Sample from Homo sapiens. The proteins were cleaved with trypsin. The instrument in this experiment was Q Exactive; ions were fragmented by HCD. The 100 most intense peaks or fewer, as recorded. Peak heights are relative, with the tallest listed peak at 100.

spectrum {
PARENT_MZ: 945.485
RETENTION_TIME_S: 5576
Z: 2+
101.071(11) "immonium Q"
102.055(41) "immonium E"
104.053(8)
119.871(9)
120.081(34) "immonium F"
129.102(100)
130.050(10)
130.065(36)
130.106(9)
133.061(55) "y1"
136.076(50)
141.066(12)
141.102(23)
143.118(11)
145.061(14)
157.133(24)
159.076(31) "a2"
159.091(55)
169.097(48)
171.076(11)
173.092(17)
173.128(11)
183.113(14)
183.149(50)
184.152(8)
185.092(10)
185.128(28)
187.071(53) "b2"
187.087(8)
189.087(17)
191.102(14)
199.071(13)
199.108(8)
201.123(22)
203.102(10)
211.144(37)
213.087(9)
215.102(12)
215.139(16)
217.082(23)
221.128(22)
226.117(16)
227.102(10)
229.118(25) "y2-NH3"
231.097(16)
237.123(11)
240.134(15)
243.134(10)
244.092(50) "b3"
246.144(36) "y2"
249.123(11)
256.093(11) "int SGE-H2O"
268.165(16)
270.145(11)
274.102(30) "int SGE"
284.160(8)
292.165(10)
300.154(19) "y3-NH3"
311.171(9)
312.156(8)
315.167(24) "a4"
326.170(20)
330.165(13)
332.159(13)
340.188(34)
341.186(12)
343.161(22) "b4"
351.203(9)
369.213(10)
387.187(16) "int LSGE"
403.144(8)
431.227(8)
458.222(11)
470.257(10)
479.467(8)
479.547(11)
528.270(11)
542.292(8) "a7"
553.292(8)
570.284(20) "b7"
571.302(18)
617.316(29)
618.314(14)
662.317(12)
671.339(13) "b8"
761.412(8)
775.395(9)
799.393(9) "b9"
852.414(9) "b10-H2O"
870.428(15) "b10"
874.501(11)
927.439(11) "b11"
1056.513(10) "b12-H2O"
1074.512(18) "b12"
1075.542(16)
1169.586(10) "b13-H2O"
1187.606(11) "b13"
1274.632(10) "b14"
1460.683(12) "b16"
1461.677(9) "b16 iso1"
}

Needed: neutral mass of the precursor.
From (m/z − 1.00728) × 2 we get 1888.955 Da.

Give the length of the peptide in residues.
20 amino acid residues.

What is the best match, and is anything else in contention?
  DAGVGGLTQAGFLSGELALN (confidence 99%)

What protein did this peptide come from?
Transcription factor E2-alpha (TCF3, P15923), residues 114 to 133.

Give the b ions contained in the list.
b2, b3, b4, b7, b8, b9, b10, b11, b12, b13, b14 and b16.